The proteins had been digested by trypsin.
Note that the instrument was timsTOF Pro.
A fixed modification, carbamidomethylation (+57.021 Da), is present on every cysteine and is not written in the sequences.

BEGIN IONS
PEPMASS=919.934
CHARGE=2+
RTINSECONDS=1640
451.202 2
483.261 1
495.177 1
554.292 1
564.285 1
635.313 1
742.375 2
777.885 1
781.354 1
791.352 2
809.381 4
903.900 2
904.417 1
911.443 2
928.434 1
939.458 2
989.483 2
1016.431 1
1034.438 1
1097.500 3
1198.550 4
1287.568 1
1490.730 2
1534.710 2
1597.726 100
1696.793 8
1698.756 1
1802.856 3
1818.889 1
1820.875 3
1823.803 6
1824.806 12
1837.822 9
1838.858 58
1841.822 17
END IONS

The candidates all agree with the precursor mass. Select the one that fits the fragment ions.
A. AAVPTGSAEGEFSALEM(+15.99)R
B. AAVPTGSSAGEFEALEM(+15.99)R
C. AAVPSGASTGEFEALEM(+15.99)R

C: AAVPSGASTGEFEALEM(+15.99)R. Compare the matched b and y ions: 5 for A, 9 for B and 12 for C.

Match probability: 99%
Assignments: 451.20: y3; 483.26: b6; 554.29: b7; 564.29: y4; 635.31: y5; 742.38: b9; 911.44: y7; 928.43: b11; 1097.50: y9; 1198.55: y10; 1597.73: y15; 1696.79: y16